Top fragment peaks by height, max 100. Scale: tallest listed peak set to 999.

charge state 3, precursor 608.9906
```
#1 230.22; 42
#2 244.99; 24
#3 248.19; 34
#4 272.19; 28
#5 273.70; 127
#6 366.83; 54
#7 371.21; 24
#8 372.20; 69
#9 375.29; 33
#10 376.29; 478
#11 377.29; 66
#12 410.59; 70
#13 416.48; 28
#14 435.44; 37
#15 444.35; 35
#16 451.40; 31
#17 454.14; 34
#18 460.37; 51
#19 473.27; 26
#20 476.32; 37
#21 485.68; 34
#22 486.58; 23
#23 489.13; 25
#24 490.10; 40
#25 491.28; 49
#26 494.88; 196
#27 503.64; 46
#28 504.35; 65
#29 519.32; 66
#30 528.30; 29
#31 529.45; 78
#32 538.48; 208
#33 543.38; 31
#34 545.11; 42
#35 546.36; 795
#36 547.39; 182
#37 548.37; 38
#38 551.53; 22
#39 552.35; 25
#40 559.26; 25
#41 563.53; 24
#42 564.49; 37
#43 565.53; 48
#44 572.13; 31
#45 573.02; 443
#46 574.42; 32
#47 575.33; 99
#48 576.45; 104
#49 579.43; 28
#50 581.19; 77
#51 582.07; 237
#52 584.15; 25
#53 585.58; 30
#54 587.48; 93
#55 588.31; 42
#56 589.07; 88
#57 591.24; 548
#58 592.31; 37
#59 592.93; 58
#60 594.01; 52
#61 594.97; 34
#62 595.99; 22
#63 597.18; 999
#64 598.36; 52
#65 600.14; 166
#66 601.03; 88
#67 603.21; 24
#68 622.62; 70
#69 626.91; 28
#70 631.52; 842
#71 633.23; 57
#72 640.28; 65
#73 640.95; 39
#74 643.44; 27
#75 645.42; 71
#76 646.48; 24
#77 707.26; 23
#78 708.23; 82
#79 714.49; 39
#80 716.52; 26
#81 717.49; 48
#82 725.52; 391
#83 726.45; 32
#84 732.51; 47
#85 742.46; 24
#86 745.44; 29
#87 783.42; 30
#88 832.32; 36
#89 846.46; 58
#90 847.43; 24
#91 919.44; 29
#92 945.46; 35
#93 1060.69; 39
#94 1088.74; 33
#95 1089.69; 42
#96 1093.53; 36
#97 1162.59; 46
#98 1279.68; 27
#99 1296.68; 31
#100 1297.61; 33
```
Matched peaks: {"y_1 +K[TMT6plex]": 376.29, "y_2 +K[Acetyl]": 546.36, "y_2 2+": 273.70, "y_3 +V": 645.42, "y_4 +S": 732.51, "b_3 +[TMT6plex]-SEE": 575.33, "b_5 +EQ": 832.32, "b_6 +S": 919.44, "b_8 +SS": 1093.53, "b_9 2+ +S": 591.24, "b_10 +V": 1279.68, "b_11 2+ +K[Acetyl]": 725.52, "b_7-H2O 2+": 494.88, "b_8-H2O 2+": 538.48, "b_9-H2O 2+": 582.07, "b_10-H2O 2+": 631.52, "y_1 M+1": 377.29, "y_3 M+1": 646.48}
Suggested sequence: [TMT6plex]-SEEEQSSSSVK[Acetyl]K[TMT6plex] - confident, 99%
Theoretical neutral mass: 1823.9518 Da
Mass error: -1.0 ppm
Intensity explained: 46%
Backbone bonds with an ion: 7 of 11
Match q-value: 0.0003
Protein: Heterogeneous nuclear ribonucleoproteins C1/C2 (HNRNPC, P07910)
Protein's organism: Homo sapiens
Measured neutral mass: 1823.950 Da
Order not fixed by the main ion series: S1-E3, E4-Q5

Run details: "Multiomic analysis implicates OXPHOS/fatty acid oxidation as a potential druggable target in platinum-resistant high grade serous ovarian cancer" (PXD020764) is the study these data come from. The sample is from Homo sapiens. Proteins were cut into peptides with trypsin. How were the spectra acquired? On Orbitrap Fusion, using CID. Fragment tolerance: 0.5 m/z.